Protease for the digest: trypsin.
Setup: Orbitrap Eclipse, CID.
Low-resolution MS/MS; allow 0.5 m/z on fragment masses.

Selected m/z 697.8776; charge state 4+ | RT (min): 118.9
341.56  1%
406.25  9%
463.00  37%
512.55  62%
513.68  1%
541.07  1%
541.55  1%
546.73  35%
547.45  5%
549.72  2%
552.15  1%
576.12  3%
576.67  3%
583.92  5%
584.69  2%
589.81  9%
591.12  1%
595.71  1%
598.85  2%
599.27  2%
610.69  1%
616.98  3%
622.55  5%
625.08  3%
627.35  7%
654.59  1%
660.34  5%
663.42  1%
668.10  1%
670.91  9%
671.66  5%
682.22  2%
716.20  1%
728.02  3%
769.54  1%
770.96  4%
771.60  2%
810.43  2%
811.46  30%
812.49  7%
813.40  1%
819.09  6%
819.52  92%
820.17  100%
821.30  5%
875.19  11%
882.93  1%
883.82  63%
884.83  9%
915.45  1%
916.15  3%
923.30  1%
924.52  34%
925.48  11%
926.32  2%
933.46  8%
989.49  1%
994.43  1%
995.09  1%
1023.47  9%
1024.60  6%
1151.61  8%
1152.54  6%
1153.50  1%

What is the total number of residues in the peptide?
It contains 19 residues.

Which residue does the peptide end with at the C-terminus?
R (arginine).

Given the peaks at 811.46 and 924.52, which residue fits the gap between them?
The interval measures 113.06 and matches leucine or isoleucine (L/I), residue mass 113.08.

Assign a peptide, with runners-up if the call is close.
1. [TMTpro]-DMMELVQPSISGVDLDK[TMTpro]FR: near certain

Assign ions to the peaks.
598.85 y7++
670.91 y9++ +SG
770.96 y11++ +SI
819.52 y12++ +P
546.73 y12+++
883.82 y13++ +Q
622.55 y14+++ +V
682.22 b3 +[TMTpro]-DMM
811.46 b4 +E
406.25 b4++
924.52 b5 +L
463.00 b5++
1023.47 b6 +V
512.55 b6++
1151.61 b7 +Q
589.81 y13+++ or y7-H2O++
812.49 b4 isotope
925.48 b5 isotope
1024.60 b6 isotope
1152.54 b7 isotope

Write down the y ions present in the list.
y7, y9, y11, y12, y13 and y14.

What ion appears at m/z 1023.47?
The annotation at m/z 1023.47 is b6, which stands for the first 6 residues (DMMELV), charge 1+.

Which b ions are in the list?
b3, b4, b5, b6 and b7.